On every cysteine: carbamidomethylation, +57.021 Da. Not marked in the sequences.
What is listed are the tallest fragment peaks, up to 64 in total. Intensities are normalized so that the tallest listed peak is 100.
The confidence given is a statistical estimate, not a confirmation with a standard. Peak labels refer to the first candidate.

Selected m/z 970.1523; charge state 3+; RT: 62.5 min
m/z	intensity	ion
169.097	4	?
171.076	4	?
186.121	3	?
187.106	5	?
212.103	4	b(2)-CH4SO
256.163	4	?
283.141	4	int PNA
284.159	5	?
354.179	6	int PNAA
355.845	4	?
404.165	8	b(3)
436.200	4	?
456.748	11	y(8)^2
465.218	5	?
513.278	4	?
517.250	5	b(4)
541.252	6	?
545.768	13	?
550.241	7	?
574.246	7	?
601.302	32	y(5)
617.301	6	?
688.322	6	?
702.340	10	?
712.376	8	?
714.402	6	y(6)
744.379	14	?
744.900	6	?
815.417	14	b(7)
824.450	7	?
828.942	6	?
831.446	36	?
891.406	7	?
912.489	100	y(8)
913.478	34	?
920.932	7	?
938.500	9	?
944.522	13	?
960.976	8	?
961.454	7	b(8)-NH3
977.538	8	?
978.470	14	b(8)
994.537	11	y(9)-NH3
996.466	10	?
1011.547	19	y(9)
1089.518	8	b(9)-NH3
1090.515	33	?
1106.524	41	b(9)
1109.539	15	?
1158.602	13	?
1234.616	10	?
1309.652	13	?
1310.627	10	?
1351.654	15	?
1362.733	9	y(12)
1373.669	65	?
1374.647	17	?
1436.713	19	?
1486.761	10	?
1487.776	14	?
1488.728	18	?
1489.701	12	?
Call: M(ox)QQLGQIYQPNAASGFFVPTLPSNQR
Confidence: 0.90
Modifications: oxidation on M1 | Elemental formula: C129H198N36O39S | Precursor error: +0.4 ppm | Cleavages seen: 10 of 25 | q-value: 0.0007 | Taxon: Drosophila melanogaster | Residues whose order the peaks leave open: M1-Q3, G5-I7, P10-S14, G15-F17, P19-T20, P22-R26

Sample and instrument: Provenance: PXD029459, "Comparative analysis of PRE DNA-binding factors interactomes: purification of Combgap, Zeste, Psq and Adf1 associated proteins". The sample was sourced from Drosophila melanogaster. S2 nuclear extract immunoprecipitated with antibody-coupled protein A Sepharose, SDS elution, TCA precipitation, SDC reduction/alkylation, trypsin digestion, SDB-RPS StageTip cleanup; nanoLC C18 reverse phase, Orbitrap Fusion Lumos, DDA with HCD. Sample details: strain: S2 cells; material: nuclear extract; extract: immunoprecipitation eluate. Enzyme: trypsin. Source instrument: Orbitrap Fusion Lumos.